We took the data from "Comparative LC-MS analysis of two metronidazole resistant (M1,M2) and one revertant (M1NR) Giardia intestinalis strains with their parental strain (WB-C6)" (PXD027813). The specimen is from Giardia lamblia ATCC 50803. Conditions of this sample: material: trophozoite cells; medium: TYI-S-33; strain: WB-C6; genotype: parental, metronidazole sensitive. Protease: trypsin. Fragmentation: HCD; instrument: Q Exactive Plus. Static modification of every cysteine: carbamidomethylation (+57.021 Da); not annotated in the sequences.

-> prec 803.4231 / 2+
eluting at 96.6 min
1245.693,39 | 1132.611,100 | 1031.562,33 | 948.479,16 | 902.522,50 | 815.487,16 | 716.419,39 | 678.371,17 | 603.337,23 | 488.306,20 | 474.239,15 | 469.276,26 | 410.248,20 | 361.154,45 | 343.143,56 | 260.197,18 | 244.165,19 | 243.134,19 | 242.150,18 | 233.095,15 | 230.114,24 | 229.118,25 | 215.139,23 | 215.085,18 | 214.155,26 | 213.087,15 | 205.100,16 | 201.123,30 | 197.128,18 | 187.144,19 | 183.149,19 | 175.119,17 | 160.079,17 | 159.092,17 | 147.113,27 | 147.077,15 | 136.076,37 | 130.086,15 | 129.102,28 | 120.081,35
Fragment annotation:
* 129.102 = y1-18
* 130.086 = y1-17
* 147.113 = y1
* 187.144 = LT-28 internal
* 197.128 = LT-18 internal
* 201.123 = ID-28 internal
* 205.100 = a2
* 214.155 = QL-28 internal
* 215.085 = b2-18
* 215.139 = LT internal
* 229.118 = ID internal
* 230.114 = TQ internal
* 233.095 = b2
* 242.150 = QL internal
* 260.197 = y2
* 343.143 = b3-18
* 361.154 = b3
* 474.239 = b4
* 488.306 = y4
* 603.337 = y5
* 678.371 = y12-18^2
* 716.419 = y6
* 815.487 = y7
* 902.522 = y8
* 1031.562 = y9
* 1132.611 = y10
* 1245.693 = y11
Candidate sequences:
- MTQLTESVIDEVLK [99%]
Modified residues: none; Chemical formula: C69H120N16O25S; Intensity explained: 74%; Bonds covered: 11 of 13; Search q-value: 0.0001; Protein: Tctex-1 family protein (GL50803_0013575, A8BVK4); Species: Giardia intestinalis; Measured neutral mass: 1604.832 Da